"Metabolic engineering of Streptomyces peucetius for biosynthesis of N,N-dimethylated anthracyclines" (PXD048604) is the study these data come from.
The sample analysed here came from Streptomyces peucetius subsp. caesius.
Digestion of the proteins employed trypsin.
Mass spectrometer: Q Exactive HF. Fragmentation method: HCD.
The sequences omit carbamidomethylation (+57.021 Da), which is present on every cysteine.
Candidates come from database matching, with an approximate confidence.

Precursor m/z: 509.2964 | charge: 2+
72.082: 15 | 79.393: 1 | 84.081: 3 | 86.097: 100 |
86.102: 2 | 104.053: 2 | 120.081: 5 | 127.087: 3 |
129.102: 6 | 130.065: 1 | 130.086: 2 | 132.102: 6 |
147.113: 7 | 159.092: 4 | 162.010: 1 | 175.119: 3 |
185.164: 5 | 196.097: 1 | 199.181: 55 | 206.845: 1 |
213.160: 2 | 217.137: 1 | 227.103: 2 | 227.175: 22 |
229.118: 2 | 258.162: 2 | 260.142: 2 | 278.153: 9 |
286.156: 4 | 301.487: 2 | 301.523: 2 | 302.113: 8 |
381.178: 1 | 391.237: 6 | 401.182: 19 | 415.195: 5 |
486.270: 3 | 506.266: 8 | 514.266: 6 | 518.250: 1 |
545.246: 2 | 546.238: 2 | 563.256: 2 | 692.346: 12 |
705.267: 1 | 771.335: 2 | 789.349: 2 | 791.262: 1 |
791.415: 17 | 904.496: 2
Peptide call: LLVWDIMK [confident]
PTMs: none | Chemical formula: C49H80N10O11S | Share of listed intensity explained: 88% | Cleavages seen: 7 of 7 | Protein: Class I SAM-dependent methyltransferase (OGH68_10225, A0ABY6I7K7) | Residues: 202-209 | Measured neutral mass: 1016.578 Da | Order taken from the database: none
Peak annotations: y1 (147.113) | y2 (278.153) | y3 (391.237) | y4 (506.266) | y5 (692.346) | y6 (791.415) | y7 (904.496) | b2 (227.175) | y1-H2O (129.102) | y1-NH3 (130.086) | y2-H2O (260.142) | a2 (199.181) | internal LV-CO (185.164) | internal LV (213.160) | internal DI (229.118) | internal VW-CO (258.162) | internal VW (286.156) | internal WD (302.113) | internal VWD (401.182) | internal WDI (415.195) | internal LVWD (514.266) | internal WDIM (546.238) | immonium V (72.082) | immonium K-NH3 (84.081) | immonium L/I (86.097) | immonium M (104.053) | immonium W (159.092)